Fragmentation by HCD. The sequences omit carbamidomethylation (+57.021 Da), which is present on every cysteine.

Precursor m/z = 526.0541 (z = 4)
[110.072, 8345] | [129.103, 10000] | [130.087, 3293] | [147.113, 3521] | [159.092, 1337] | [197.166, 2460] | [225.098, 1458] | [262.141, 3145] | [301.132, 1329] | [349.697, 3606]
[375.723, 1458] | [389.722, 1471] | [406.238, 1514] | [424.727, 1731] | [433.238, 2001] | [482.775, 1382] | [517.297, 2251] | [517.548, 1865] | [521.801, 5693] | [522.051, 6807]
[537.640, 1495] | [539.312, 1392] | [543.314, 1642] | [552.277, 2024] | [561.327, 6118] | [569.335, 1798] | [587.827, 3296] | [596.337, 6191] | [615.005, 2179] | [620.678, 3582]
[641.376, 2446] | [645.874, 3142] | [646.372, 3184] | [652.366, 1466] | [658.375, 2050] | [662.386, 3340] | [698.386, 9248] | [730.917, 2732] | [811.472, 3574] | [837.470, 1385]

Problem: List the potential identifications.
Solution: KIWNVHSVLNVLHSLVDK (confident, 99%)

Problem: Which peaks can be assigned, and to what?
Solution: 110.072: imm H; 129.103: y1-H2O; 130.087: y1-NH3; 147.113: y1; 159.092: imm W; 225.098: internal HS; 262.141: y2; 301.132: internal WN; 349.697: y6++; 389.722: b6++; 406.238: y7++; 424.727: b7-NH3++; 433.238: b7++; 482.775: b8++; 521.801: precursor-NH3++++; 522.051: precursor-NH3++++ 13C; 539.312: b9++; 543.314: b14+++; 561.327: y5; 569.335: y10++; 587.827: b10-NH3++; 596.337: b10++; 620.678: y16+++; 641.376: b5; 645.874: b11++; 646.372: b11++ 13C; 652.366: b17+++; 658.375: y17+++; 662.386: y12++; 698.386: y6; 730.917: y13++; 811.472: y7; 837.470: y15++

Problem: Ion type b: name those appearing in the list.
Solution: b5, b6, b7, b8, b9, b10, b11, b14 and b17.